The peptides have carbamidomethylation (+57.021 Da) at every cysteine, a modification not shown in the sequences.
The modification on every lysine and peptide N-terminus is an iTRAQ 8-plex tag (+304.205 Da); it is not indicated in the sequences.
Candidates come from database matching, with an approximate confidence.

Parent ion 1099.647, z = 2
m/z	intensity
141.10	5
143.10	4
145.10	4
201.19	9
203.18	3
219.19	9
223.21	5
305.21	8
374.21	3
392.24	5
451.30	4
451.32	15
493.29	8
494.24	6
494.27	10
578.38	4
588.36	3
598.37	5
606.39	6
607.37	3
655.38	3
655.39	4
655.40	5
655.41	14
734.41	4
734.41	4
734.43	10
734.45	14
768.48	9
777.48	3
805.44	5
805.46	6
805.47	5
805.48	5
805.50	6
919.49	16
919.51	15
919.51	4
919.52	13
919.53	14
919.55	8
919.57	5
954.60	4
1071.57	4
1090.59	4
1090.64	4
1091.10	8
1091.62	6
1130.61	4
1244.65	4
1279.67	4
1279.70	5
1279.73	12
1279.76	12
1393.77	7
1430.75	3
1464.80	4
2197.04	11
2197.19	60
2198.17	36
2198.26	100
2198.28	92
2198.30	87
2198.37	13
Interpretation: STLQANPNNSVIGFK (prob. 99%)
Modified residues: only the fixed ones
Formula: C83[13C]14H160N26[15N]2O29
Calculated mass: 2197.2316 Da
Explained intensity: 16%
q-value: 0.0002
Peaks accounted for: 451.32 -> y1, 493.29 -> b2, 578.38 -> a3, 588.36 -> b3-H2O, 655.41 -> y3, 734.43 -> b4, 768.48 -> y4, 777.48 -> a5, 805.47 -> b5, 919.51 -> b6, 954.60 -> y6, 1091.10 -> precursor-NH3^2+, 1130.61 -> b8, 1244.65 -> b9, 1279.73 -> y9, 1393.77 -> y10, 1430.75 -> b11, 1464.80 -> y11

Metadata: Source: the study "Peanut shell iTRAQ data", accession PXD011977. Sampled organism(s): Arachis hypogaea. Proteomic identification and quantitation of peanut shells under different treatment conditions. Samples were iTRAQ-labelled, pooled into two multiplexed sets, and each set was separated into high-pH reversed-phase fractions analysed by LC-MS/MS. Conditions of this sample: run type: fraction series; material: shell; extract: high-pH reversed-phase peptide fraction; itraq channels: mixed treatment conditions. enzyme=trypsin. Recorded on TripleTOF 5600.